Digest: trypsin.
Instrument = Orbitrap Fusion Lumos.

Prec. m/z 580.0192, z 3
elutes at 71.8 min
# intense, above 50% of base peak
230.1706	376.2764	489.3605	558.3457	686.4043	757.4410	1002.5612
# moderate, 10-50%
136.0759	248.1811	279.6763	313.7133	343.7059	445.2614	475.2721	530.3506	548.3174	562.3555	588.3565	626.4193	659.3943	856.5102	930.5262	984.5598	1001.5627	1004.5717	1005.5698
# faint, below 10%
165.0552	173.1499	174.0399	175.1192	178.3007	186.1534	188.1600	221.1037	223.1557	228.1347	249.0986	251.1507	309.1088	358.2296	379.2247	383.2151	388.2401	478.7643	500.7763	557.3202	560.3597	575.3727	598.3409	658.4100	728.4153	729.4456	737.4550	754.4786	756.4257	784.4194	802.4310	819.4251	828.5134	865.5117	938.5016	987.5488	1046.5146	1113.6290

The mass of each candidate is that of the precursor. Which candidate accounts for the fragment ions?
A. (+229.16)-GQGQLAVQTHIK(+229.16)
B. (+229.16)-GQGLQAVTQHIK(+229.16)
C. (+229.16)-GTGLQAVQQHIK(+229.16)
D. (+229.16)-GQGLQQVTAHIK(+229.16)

C, which is (+229.16)-GTGLQAVQQHIK(+229.16). Matched ions (b and y): 4 for A, 6 for B, 12 for C and 4 for D.

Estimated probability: 99%
Assigned peaks: internal HI-CO = 223.16, internal VQ = 228.13, tag ion = 230.17, internal HI = 251.15, y3²⁺ = 313.71, y1 = 376.28, b2 = 388.24, b3 = 445.26, y2 = 489.36, a4 = 530.35, b4 = 558.35, y3 = 626.42, a5 = 658.41, b5 = 686.40, a6 = 729.45, y4-NH3 = 737.46, y4 = 754.48, b6 = 757.44, a7 = 828.51, b7 = 856.51, y5-NH3 = 865.51, b8 = 984.56